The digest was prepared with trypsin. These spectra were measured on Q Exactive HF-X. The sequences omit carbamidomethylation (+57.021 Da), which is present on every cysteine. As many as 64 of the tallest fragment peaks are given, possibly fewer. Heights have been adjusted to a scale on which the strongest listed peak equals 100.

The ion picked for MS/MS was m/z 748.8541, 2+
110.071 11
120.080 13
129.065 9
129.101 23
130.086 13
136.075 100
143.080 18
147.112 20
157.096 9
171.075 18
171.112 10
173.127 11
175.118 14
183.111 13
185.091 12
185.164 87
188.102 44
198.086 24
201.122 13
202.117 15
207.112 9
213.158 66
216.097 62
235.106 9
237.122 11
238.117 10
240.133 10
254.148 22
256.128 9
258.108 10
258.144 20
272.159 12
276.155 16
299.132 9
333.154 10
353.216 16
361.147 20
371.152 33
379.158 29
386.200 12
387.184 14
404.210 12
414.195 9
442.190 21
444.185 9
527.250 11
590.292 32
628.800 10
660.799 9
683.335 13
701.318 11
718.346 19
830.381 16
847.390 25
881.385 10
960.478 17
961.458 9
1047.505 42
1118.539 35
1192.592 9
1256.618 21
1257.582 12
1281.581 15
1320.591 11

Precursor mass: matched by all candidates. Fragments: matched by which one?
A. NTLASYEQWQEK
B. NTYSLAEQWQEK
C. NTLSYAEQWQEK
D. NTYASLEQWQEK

It's D: NTYASLEQWQEK. Series b and y, matched ions: 7 for A, 9 for B, 7 for C and 11 for D.

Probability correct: 99%
What each peak is: 129.101 = y1-H2O | 130.086 = y1-NH3 | 136.075 = imm. Y | 147.112 = y1 | 173.127 = internal SL-CO | 183.111 = internal SL-H2O | 188.102 = a2 | 198.086 = b2-H2O | 201.122 = internal SL | 207.112 = internal YA-CO | 216.097 = b2 | 235.106 = internal YA | 254.148 = internal ASL-H2O | 258.108 = internal EQ | 258.144 = y2-H2O | 272.159 = internal ASL | 276.155 = y2 | 361.147 = b3-H2O | 379.158 = b3 | 386.200 = y3-H2O | 387.184 = y3-NH3 | 404.210 = y3 | 444.185 = internal EQW | 590.292 = y4 | 701.318 = y5-NH3 | 718.346 = y5 | 847.390 = y6 | 960.478 = y7 | 1047.505 = y8 | 1118.539 = y9